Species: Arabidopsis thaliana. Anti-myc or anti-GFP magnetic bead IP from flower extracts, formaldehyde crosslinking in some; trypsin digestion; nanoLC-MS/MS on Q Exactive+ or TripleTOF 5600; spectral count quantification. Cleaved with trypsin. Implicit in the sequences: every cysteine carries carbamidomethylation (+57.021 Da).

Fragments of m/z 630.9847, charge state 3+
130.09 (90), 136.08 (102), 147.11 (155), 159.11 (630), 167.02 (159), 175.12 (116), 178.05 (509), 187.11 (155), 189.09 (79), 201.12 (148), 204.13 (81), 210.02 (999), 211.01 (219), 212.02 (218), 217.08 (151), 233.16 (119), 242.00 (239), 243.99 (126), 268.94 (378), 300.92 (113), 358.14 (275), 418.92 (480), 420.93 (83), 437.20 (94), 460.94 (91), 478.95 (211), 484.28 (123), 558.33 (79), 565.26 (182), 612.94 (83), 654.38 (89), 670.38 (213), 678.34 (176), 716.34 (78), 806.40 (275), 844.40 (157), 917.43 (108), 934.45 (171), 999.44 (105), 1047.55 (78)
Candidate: AKEQQMQIQQLQMMR, confident, 99%
Theoretical neutral mass: 1889.9274 Da
Share of listed intensity explained: 18%
Bond coverage: 8 of 14
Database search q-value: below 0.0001
Stretches of unproven order: A1-M6
Explained peaks: 806.40 is y6, 565.26 is y4, 678.34 is y5, 934.45 is y7, 844.40 is b7, 175.12 is y1, 917.43 is y7-NH3, 437.20 is y3, 716.34 is b6, 1047.55 is y8